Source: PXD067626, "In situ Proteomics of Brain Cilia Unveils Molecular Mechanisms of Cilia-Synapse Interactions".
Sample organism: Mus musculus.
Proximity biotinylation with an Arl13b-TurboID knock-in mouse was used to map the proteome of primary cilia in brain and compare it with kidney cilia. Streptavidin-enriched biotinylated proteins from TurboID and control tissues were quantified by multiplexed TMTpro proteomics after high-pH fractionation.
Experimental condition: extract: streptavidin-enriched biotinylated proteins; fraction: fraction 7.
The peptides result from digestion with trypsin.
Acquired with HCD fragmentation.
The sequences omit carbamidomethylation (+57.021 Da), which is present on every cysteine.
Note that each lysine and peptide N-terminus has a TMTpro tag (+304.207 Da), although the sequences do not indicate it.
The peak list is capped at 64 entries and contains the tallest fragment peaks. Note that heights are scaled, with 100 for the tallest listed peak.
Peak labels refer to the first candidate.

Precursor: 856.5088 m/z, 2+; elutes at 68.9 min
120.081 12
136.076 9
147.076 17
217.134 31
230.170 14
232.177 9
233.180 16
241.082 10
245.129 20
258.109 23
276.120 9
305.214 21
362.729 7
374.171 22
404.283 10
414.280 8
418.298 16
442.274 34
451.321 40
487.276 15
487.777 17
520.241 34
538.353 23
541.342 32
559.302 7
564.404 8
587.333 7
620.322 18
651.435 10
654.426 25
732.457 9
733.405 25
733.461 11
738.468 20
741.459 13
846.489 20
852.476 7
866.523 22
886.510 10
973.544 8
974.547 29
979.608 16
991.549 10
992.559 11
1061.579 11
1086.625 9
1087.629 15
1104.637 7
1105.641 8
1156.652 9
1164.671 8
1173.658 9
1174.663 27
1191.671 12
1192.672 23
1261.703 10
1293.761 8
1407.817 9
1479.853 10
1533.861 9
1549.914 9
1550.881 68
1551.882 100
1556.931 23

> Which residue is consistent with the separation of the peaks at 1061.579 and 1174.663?
Between the peaks lies a gap of 113.084, matching leucine or isoleucine (L/I), for which the residue mass is 113.084.

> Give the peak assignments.
m/z 305.21: tag ion
m/z 451.32: y1
m/z 538.35: y2
m/z 620.32: b3
m/z 651.44: y3
m/z 733.41: b4
m/z 738.47: y4
m/z 846.49: b5
m/z 866.52: y5
m/z 974.55: b6
m/z 979.61: y6
m/z 1061.58: b7
m/z 1156.65: b8-H2O
m/z 1174.66: b8
m/z 1261.70: b9

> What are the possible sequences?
{"GEELLQSLSK": "99%"}

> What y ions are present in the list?
y1, y2, y3, y4, y5 and y6.

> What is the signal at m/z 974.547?
The identity of the m/z 974.547 peak is b6: the first 6 residues (GEELLQ), charge 1+.